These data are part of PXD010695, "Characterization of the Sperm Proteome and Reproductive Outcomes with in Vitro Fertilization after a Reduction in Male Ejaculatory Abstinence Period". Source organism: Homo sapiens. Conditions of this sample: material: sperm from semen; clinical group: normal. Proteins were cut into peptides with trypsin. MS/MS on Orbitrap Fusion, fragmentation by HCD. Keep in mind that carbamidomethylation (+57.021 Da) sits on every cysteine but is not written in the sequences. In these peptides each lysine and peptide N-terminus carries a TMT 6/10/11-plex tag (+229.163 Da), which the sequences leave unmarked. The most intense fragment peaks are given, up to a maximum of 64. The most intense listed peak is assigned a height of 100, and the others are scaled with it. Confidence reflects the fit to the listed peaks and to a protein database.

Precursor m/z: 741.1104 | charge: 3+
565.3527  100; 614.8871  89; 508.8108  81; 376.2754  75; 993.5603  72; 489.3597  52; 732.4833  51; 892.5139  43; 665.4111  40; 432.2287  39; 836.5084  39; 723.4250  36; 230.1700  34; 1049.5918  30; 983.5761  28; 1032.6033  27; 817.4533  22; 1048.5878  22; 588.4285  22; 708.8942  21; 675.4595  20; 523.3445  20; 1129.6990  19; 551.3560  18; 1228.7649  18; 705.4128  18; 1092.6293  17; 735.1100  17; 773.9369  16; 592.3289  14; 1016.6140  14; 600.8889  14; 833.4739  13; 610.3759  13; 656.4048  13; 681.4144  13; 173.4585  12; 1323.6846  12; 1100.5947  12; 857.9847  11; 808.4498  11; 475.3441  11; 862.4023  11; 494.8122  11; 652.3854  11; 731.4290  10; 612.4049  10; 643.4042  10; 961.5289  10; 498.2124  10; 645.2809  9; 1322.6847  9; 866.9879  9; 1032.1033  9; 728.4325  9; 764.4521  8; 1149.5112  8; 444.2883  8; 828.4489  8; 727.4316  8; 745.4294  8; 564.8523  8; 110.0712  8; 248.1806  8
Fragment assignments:
- 230.17: intact tag
- 376.28: y1
- 444.29: b5 2+
- 489.36: y2
- 508.81: b6 2+
- 565.35: b7 2+
- 588.43: y3
- 614.89: b8 2+
- 656.40: b9-H2O 2+
- 665.41: b9 2+
- 675.46: y4
- 732.48: y5
- 735.11: prec-H2O 3+
- 745.43: b10 2+
- 773.94: b11 2+
- 808.45: b12-H2O 2+
- 817.45: b12 2+
- 857.98: b13-H2O 2+
- 866.99: b13 2+
- 892.51: y6
- 993.56: y7
- 1016.61: b6
- 1092.63: y8
- 1129.70: b7
- 1228.76: b8
Top candidate: AKTGAELVTCGSVLK
Match probability: 99%
Chemical formula: C89[13C]12H176N21[15N]3O28S | Mass error: -1.2 ppm | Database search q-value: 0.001 | Protein match: Stromal cell-derived factor 2-like protein 1 (SDF2L1, Q9HCN8) | Species: Homo sapiens | Measured neutral mass: 2220.309 Da | Peptide ends: one end was not made by the enzyme